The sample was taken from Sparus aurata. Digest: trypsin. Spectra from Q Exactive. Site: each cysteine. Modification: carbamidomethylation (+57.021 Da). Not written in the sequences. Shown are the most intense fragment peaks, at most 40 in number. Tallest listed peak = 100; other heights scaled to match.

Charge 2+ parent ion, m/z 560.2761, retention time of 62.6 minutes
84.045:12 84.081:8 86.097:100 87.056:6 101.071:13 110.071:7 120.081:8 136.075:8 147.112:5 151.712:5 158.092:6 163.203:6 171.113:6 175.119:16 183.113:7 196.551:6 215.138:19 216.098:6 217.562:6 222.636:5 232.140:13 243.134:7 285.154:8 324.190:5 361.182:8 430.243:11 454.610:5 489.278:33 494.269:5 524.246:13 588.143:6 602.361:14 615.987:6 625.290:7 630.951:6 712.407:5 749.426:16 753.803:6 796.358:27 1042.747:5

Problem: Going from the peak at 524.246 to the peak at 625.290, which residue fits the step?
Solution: With a residue mass of 101.048, threonine (T) matches the gap of 101.044.

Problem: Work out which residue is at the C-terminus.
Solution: Arginine, symbol R.

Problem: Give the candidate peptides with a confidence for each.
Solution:
1. [-17.0265]-QVIGNTYEGR: 99%

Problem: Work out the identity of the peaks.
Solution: a1 at 84.045, Imm-L/I at 86.097, Imm-N at 87.056, Imm-Q at 101.071, Imm-Y at 136.075, y1-NH3 at 158.092, IG internal at 171.113, y1 at 175.119, a2 at 183.113, NT internal at 216.098, y2 at 232.140, IGN internal at 285.154, b3 at 324.190, y3 at 361.182, y4 at 524.246, y5 at 625.290, y7 at 796.358

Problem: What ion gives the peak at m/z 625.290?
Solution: m/z 625.290 = y5; the last 5 residues (TYEGR), charge 1+.

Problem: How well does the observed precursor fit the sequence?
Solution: From the calculated m/z, 560.2751, an error of +1.8 ppm follows.